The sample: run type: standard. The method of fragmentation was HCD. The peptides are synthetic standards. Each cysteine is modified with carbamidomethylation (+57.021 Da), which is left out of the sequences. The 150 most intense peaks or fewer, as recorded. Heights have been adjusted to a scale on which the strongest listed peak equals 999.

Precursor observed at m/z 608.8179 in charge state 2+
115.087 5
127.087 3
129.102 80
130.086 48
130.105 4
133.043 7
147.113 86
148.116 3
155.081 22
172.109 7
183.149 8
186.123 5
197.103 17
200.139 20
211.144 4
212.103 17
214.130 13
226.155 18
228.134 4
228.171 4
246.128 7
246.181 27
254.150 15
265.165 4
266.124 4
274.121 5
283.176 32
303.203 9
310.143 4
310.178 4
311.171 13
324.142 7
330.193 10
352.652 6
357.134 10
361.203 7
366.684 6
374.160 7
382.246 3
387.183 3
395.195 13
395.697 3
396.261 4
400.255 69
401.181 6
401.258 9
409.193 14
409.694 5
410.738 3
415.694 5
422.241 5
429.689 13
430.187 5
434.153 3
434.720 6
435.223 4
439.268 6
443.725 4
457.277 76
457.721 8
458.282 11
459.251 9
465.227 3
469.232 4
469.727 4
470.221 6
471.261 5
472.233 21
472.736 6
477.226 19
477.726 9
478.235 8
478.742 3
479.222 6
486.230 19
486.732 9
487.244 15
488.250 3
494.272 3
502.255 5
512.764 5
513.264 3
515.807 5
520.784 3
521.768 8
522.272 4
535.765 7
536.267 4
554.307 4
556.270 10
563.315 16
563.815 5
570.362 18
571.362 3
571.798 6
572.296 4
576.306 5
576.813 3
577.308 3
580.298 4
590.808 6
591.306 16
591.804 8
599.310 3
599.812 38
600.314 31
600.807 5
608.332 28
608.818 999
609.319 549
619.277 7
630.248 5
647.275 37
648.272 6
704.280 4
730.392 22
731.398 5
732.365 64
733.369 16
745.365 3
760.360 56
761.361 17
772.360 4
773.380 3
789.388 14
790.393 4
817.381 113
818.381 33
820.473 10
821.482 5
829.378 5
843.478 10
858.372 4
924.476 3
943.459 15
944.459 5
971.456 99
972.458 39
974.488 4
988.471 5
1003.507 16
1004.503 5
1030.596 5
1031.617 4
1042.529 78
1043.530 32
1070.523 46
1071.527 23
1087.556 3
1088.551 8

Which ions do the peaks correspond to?
127.087  int. GP-CO
129.102  y1-H2O
130.086  y1-NH3
130.105  y1-H2O M+1
133.043  imm. C(cam)
147.113  y1
148.116  y1 M+1
155.081  int. GP
197.103  b2-NH3
212.103  int. GPG
214.130  b2
228.171  y2-H2O
246.128  int. CL-CO
246.181  y2
254.150  int. PGV
274.121  int. CL
303.203  y3
311.171  int. GPGV
324.142  b5++
357.134  b3-NH3
374.160  b3
382.246  y4-H2O
400.255  y4
401.258  y4 M+1
409.193  b7++
409.694  b7++ M+1
422.241  y8++
434.153  int. CLC
457.277  y5
457.721  b8++
458.282  y5 M+1
459.251  a4
469.232  b4-H2O
470.221  b4-NH3
477.226  b9-H2O++
477.726  b9-H2O++ M+1
486.230  b9++
486.732  b9++ M+1
487.244  b4
488.250  b4 M+1
502.255  y9++
535.765  b10++
536.267  b10++ M+1
570.362  y6
571.362  y6 M+1
571.798  y10-NH3++
572.296  y10-NH3++ M+1
599.812  precursor-H2O++
600.314  precursor-H2O++ M+1
608.818  precursor++
609.319  precursor++ M+1
619.277  a5
630.248  b5-NH3
647.275  b5
730.392  y7
731.398  y7 M+1
732.365  a6
733.369  a6 M+1
760.360  b6
761.361  b6 M+1
789.388  a7
790.393  a7 M+1
817.381  b7
818.381  b7 M+1
843.478  y8
943.459  a9
944.459  a9 M+1
971.456  b9
972.458  b9 M+1
1003.507  y9
1004.503  y9 M+1
1042.529  a10
1043.530  a10 M+1
1070.523  b10
1071.527  b10 M+1

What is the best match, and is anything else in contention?
GRCLCIGPGVK (firm, 99%)

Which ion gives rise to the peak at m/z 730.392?
m/z 730.392 represents y7, namely the last 7 residues (CIGPGVK), charge 1+.

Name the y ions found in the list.
y1, y2, y3, y4, y5, y6, y7, y8 and y9.

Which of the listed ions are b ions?
b2, b3, b4, b5, b6, b7, b8, b9 and b10.